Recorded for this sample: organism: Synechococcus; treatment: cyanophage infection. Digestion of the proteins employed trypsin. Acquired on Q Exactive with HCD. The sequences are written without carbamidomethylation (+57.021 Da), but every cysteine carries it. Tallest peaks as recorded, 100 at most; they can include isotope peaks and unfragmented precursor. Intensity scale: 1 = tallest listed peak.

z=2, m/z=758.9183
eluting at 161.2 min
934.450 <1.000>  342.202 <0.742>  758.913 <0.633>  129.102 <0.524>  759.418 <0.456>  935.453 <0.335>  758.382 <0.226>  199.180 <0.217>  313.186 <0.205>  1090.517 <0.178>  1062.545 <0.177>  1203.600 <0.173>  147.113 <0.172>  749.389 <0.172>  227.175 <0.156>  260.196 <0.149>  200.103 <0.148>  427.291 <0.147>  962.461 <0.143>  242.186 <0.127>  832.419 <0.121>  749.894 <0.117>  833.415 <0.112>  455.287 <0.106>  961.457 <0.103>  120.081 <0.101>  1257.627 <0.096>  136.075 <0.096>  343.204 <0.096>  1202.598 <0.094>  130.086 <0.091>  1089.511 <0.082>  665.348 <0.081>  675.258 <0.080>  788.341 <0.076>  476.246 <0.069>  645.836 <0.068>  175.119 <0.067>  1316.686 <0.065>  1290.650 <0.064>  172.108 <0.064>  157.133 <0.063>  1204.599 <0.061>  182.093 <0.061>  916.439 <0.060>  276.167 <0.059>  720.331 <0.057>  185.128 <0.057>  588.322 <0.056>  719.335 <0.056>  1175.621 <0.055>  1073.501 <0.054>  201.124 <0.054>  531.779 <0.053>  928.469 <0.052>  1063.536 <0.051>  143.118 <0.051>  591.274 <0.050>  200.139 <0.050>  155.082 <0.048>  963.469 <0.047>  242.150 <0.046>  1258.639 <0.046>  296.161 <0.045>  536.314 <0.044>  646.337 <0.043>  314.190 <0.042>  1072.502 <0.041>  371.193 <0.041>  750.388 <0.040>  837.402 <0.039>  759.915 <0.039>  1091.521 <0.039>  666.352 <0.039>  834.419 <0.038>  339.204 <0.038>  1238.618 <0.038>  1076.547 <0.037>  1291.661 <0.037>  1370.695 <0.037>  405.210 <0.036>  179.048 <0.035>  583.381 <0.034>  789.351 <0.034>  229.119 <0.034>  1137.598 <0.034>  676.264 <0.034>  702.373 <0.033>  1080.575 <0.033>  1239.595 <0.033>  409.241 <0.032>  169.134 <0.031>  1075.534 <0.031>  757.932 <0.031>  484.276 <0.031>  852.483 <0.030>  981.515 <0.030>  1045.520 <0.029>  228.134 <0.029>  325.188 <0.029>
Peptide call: LLDLKPGDEFEIK
Estimated confidence: confident, 99%
PTMs: none
Precursor error: +2.4 ppm
Matched intensity: 62%
Backbone bonds with an ion: 10 of 12
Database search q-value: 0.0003
Neutral mass: 1515.822 Da
What each peak is: 120.081 (imm F), 129.102 (y1-18), 130.086 (y1-17), 147.113 (y1), 155.082 (internal PG), 199.180 (a2), 201.124 (internal LD-28), 227.175 (b2), 229.119 (internal LD), 242.186 (y2-18), 260.196 (y2), 342.202 (b3), 343.204 (b3 iso1), 427.291 (a4), 455.287 (b4), 531.779 (y9^2), 536.314 (y4), 583.381 (b5), 588.322 (y10^2), 645.836 (y11^2), 646.337 (y11^2 iso1), 665.348 (y5), 666.352 (y5 iso1), 675.258 (internal PGDEFE), 676.264 (internal PGDEFE iso1), 702.373 (y12^2), 758.913 (precursor^2), 759.418 (precursor^2 iso1), 759.915 (precursor^2 iso2), 837.402 (y7), 852.483 (b8), 916.439 (y8-18), 934.450 (y8), 935.453 (y8 iso1), 981.515 (b9), 1045.520 (y9-17), 1062.545 (y9), 1175.621 (y10), 1257.627 (b11), 1258.639 (b11 iso1), 1290.650 (y11), 1291.661 (y11 iso1), 1370.695 (b12)